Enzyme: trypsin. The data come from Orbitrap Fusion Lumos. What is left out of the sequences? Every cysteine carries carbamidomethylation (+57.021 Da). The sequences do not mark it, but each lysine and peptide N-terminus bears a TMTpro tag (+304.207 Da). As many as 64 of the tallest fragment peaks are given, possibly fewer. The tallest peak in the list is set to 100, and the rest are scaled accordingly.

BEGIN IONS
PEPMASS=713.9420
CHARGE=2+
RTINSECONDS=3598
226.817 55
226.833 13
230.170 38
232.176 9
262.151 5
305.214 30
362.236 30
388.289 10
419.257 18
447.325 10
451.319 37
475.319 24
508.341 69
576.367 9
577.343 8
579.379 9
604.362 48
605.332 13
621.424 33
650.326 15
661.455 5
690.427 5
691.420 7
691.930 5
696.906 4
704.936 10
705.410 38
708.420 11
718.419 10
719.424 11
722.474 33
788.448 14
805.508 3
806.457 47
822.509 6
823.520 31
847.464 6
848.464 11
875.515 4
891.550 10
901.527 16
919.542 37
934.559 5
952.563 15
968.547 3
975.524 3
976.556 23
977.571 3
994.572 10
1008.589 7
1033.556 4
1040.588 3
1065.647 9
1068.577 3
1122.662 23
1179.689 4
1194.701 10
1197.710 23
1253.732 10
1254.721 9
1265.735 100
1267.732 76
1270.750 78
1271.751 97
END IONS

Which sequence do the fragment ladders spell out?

From precursor m/z 713.9420 and charge 2+, the neutral mass comes to 1425.869 Da.

The y ladder begins at 19.018 (water plus a proton) and is read from the C-terminus:
y1 451.319: +432.301 = K(+304.21)
y2 508.341: +57.022 = G
y3 621.424: +113.083 = L/I
y4 722.474: +101.050 = T
y5 823.520: +101.046 = T
y6 952.563: +129.043 = E
y7 1065.647: +113.084 = L/I
What is left from the last y ion to MH+: 361.23 = G with the terminal +304.21

b series (read from the N-terminus; start 1.007, a proton):
b1 362.236: +361.229 = G with the terminal +304.21
b2 475.319: +113.083 = L/I
b3 604.362: +129.043 = E
b4 705.410: +101.048 = T
b5 806.457: +101.047 = T
b6 919.542: +113.085 = L/I
b7 976.556: +57.014 = G
Last b ion to whole peptide (MH+, less water): 432.31 = K(+304.21)

Result: GLETTLGK, 1425.869 Da (calculated). Note that the steps do not separate L from I.

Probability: 0.99
Explained peaks: 451.319 = y1 | 508.341 = y2 | 621.424 = y3 | 722.474 = y4 | 823.520 = y5 | 952.563 = y6 | 1065.647 = y7 | 362.236 = b1 | 475.319 = b2 | 604.362 = b3 | 705.410 = b4 | 806.457 = b5 | 919.542 = b6 | 976.556 = b7 | 805.508 = y5-18 | 934.559 = y6-18 | 788.448 = b5-18 | 901.527 = b6-18 | 447.325 = a2 | 576.367 = a3 | 891.550 = a6 | 704.936 = precursor-18^2 | 305.214 = tag ion